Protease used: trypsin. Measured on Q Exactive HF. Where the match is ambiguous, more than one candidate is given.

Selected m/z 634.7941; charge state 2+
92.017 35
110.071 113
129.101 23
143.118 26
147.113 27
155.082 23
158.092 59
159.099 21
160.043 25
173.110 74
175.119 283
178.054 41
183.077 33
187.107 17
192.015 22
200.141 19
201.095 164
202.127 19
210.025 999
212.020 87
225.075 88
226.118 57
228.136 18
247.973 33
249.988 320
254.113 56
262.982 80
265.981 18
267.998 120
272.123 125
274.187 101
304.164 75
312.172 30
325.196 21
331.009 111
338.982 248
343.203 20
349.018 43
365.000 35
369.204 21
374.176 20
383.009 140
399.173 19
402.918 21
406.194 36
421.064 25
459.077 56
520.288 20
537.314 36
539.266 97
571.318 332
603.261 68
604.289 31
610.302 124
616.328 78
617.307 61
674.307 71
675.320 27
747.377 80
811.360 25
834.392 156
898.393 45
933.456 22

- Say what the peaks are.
  175.119,y1
312.172,y2
603.261,y5
674.307,y6
811.360,y7
898.393,y8
272.123,b3
158.092,y1-17
539.266,y5-64
610.302,y6-64
834.392,y8-64
933.456,y9-64
183.077,b2-18
254.113,b3-18
110.071,imm H

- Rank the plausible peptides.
  EAAVSHAGSM[Oxidation]HR
Estimated probability: 0.99

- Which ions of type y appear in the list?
  y1, y2, y5, y6, y7 and y8.

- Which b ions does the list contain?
  b3.

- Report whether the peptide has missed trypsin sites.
  None were missed.